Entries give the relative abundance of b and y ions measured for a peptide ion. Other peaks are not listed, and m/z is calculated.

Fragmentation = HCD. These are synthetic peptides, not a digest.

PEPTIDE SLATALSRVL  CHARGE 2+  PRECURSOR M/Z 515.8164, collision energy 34
132.102 Th / 328 (y1)
201.123 Th / 10000 (b2)
231.170 Th / 328 (y2)
272.160 Th / 2458 (b3)
373.208 Th / 656 (b4)
380.240 Th / 164 (y7 2+)
387.271 Th / 656 (y3)
444.245 Th / 328 (b5)
474.303 Th / 4263 (y4)
587.388 Th / 5737 (y5)
658.425 Th / 6392 (y6)
759.472 Th / 7212 (y7)
800.462 Th / 492 (b8)
830.509 Th / 9673 (y8)

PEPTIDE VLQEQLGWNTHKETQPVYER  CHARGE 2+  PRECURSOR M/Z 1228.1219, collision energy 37
175.119 Th / 6802 (y1)
213.160 Th / 1500 (b2)
304.162 Th / 1899 (y2)
341.218 Th / 4299 (b3)
467.225 Th / 2700 (y3)
470.261 Th / 2500 (b4)
663.346 Th / 10000 (y5)
694.352 Th / 1300 (y11 2+)
791.405 Th / 1899 (y6)
892.452 Th / 5098 (y7)
1021.495 Th / 5098 (y8)
1149.590 Th / 4700 (y9)
1286.649 Th / 4299 (y10)
1387.696 Th / 3101 (y11)
1501.739 Th / 3999 (y12)
1744.840 Th / 2700 (y14)
1857.924 Th / 1200 (y15)

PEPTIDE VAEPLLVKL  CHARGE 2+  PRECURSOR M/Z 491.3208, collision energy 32
132.102 Th / 800 (y1)
171.113 Th / 10000 (b2)
260.197 Th / 5098 (y2)
293.220 Th / 100 (y5 2+)
300.155 Th / 1400 (b3)
341.747 Th / 2900 (y6 2+)
359.265 Th / 2700 (y3)
397.208 Th / 100 (b4)
472.349 Th / 2100 (y4)
510.292 Th / 500 (b5)
585.433 Th / 1100 (y5)
623.376 Th / 1600 (b6)
682.486 Th / 8398 (y6)
722.445 Th / 100 (b7)
811.529 Th / 2400 (y7)
882.566 Th / 3401 (y8)

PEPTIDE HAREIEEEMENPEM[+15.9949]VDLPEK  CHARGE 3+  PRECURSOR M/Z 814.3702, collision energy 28
147.113 Th / 1000 (y1)
209.103 Th / 700 (b2)
276.155 Th / 600 (y2)
365.204 Th / 200 (b3)
368.690 Th / 700 (b6 2+)
373.208 Th / 8198 (y3)
433.212 Th / 2100 (b7 2+)
486.292 Th / 3401 (y4)
488.736 Th / 300 (y8 2+)
494.247 Th / 300 (b4)
497.733 Th / 10000 (b8 2+)
537.263 Th / 9702 (y9 2+)
563.253 Th / 5601 (b9 2+)
594.284 Th / 1700 (y10 2+)
601.319 Th / 1899 (y5)
607.331 Th / 600 (b5)
627.775 Th / 9600 (b10 2+)
684.796 Th / 9399 (b11 2+)
700.388 Th / 1600 (y6)
733.322 Th / 700 (b12 2+)
736.374 Th / 1100 (b6)
797.844 Th / 1000 (b13 2+)
847.423 Th / 1801 (y7)
865.416 Th / 1300 (b7)
871.361 Th / 1000 (b14 2+)
920.896 Th / 300 (b15 2+)
976.466 Th / 1600 (y8)
978.409 Th / 2500 (b16 2+)
994.459 Th / 4600 (b8)
1034.951 Th / 1500 (b17 2+)
1073.518 Th / 8599 (y9)
1125.499 Th / 2300 (b9)
1187.561 Th / 2200 (y10)
1254.542 Th / 3301 (b10)
1316.604 Th / 700 (y11)
1368.585 Th / 3201 (b11)

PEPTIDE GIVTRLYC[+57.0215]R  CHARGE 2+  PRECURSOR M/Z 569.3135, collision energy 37
171.113 Th / 10000 (b2)
175.119 Th / 8730 (y1)
270.181 Th / 2698 (b3)
335.150 Th / 1587 (y2)
371.229 Th / 793 (b4)
384.203 Th / 635 (y5 2+)
434.727 Th / 1270 (y6 2+)
484.261 Th / 1428 (y7 2+)
498.213 Th / 3967 (y3)
527.330 Th / 2698 (b5)
540.803 Th / 476 (y8 2+)
611.297 Th / 6982 (y4)
640.414 Th / 1428 (b6)
767.398 Th / 317 (y5)
803.477 Th / 2698 (b7)
868.446 Th / 476 (y6)
963.508 Th / 1587 (b8)

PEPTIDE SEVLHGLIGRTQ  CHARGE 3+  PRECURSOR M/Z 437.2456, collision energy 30
147.076 Th / 1500 (y1)
217.082 Th / 3401 (b2)
248.124 Th / 200 (y2)
287.669 Th / 200 (y5 2+)
312.161 Th / 200 (b6 2+)
316.150 Th / 200 (b3)
404.225 Th / 200 (y3)
441.251 Th / 10000 (y8 2+)
461.247 Th / 4600 (y4)
497.793 Th / 1500 (y9 2+)
547.327 Th / 3000 (y10 2+)
574.331 Th / 3601 (y5)
611.849 Th / 1400 (y11 2+)
623.315 Th / 400 (b6)
687.415 Th / 1300 (y6)
736.399 Th / 400 (b7)
744.436 Th / 6299 (y7)
881.495 Th / 1100 (y8)

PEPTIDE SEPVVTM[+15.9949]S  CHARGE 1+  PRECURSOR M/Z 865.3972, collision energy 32
217.082 Th / 1801 (b2)
253.085 Th / 6099 (y2)
314.135 Th / 4800 (b3)
354.133 Th / 9600 (y3)
413.203 Th / 5698 (b4)
453.201 Th / 3701 (y4)
512.271 Th / 3101 (b5)
613.319 Th / 1200 (b6)
649.323 Th / 10000 (y6)
760.355 Th / 600 (b7)

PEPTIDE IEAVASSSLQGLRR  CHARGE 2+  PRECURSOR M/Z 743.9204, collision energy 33
175.119 Th / 4399 (y1)
243.134 Th / 5498 (b2)
314.171 Th / 7598 (b3)
413.239 Th / 1500 (b4)
415.254 Th / 500 (y7 2+)
458.770 Th / 600 (y8 2+)
502.286 Th / 700 (y9 2+)
537.804 Th / 800 (y10 2+)
587.339 Th / 800 (y11 2+)
622.857 Th / 10000 (y12 2+)
687.378 Th / 1899 (y13 2+)
916.532 Th / 800 (y8)
1003.564 Th / 1100 (y9)
1074.601 Th / 2100 (y10)
1244.707 Th / 800 (y12)
1312.722 Th / 1500 (b13)

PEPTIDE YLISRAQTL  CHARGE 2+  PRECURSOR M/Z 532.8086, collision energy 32
132.102 Th / 600 (y1)
233.150 Th / 700 (y2)
277.155 Th / 2100 (b2)
588.346 Th / 400 (y5)
675.378 Th / 4299 (y6)
704.409 Th / 100 (b6)
788.462 Th / 10000 (y7)
832.468 Th / 900 (b7)
901.547 Th / 1700 (y8)
933.515 Th / 200 (b8)

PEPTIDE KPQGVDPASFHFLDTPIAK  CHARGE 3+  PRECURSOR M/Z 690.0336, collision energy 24
218.150 Th / 1666 (y2)
521.290 Th / 3333 (y9 2+)
529.334 Th / 3333 (y5)
582.793 Th / 3333 (b11 2+)
625.330 Th / 6665 (b6)
656.328 Th / 3333 (b12 2+)
722.383 Th / 10000 (b7)
757.445 Th / 3333 (y7)
770.383 Th / 5000 (b14 2+)
820.907 Th / 1666 (b15 2+)
904.514 Th / 3333 (y8)
1027.521 Th / 1666 (b10)

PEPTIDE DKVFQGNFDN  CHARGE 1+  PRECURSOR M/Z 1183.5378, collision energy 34
133.061 Th / 400 (y1)
244.129 Th / 7402 (b2)
248.088 Th / 400 (y2)
343.198 Th / 10000 (b3)
395.156 Th / 1000 (y3)
490.266 Th / 5601 (b4)
509.199 Th / 1200 (y4)
618.325 Th / 3899 (b5)
675.346 Th / 3201 (b6)
694.279 Th / 2600 (y6)
841.348 Th / 2300 (y7)
936.457 Th / 2000 (b8)
940.416 Th / 300 (y8)
1051.484 Th / 2500 (b9)

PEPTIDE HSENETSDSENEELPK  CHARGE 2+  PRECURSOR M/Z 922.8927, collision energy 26
147.113 Th / 200 (y1)
225.098 Th / 3000 (b2)
244.166 Th / 10000 (y2)
354.141 Th / 800 (b3)
357.250 Th / 1801 (y3)
468.184 Th / 700 (b4)
486.292 Th / 900 (y4)
597.226 Th / 2100 (b5)
615.335 Th / 300 (y5)
680.250 Th / 1801 (b12 2+)
698.274 Th / 1200 (b6)
729.378 Th / 700 (y6)
744.771 Th / 800 (b13 2+)
785.306 Th / 400 (b7)
801.314 Th / 100 (b14 2+)
854.363 Th / 600 (y15 2+)
858.420 Th / 500 (y7)
900.333 Th / 2600 (b8)
945.452 Th / 2500 (y8)
987.365 Th / 300 (b9)
1060.479 Th / 600 (y9)
1116.408 Th / 800 (b10)
1147.511 Th / 1400 (y10)
1230.451 Th / 400 (b11)
1248.559 Th / 1700 (y11)
1359.493 Th / 800 (b12)
1377.602 Th / 400 (y12)
1488.536 Th / 1200 (b13)
1491.645 Th / 600 (y13)
1601.620 Th / 3201 (b14)
1620.687 Th / 900 (y14)
1707.719 Th / 300 (y15)

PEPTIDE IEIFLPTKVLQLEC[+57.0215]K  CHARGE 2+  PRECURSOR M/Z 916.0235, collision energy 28
147.113 Th / 500 (y1)
243.134 Th / 3101 (b2)
307.143 Th / 2500 (y2)
356.218 Th / 3301 (b3)
436.186 Th / 700 (y3)
503.286 Th / 4800 (b4)
549.270 Th / 800 (y4)
608.342 Th / 1500 (y10 2+)
616.370 Th / 1100 (b5)
664.884 Th / 1100 (y11 2+)
677.329 Th / 700 (y5)
738.418 Th / 1300 (y12 2+)
790.413 Th / 700 (y6)
794.960 Th / 2400 (y13 2+)
859.482 Th / 600 (y14 2+)
889.481 Th / 500 (y7)
1017.576 Th / 300 (y8)
1041.634 Th / 600 (b9)
1118.624 Th / 200 (y9)
1154.718 Th / 400 (b10)
1215.677 Th / 10000 (y10)
1282.777 Th / 400 (b11)
1328.761 Th / 1300 (y11)
1395.861 Th / 200 (b12)
1475.829 Th / 800 (y12)
1524.904 Th / 700 (b13)
1588.913 Th / 400 (y13)

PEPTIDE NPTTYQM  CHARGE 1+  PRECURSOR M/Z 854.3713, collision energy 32
212.103 Th / 10000 (b2)
278.117 Th / 4678 (y2)
313.151 Th / 4033 (b3)
414.198 Th / 2903 (b4)
441.180 Th / 1290 (y3)
542.228 Th / 2903 (y4)
577.262 Th / 1613 (b5)
705.320 Th / 806 (b6)
740.328 Th / 1774 (y6)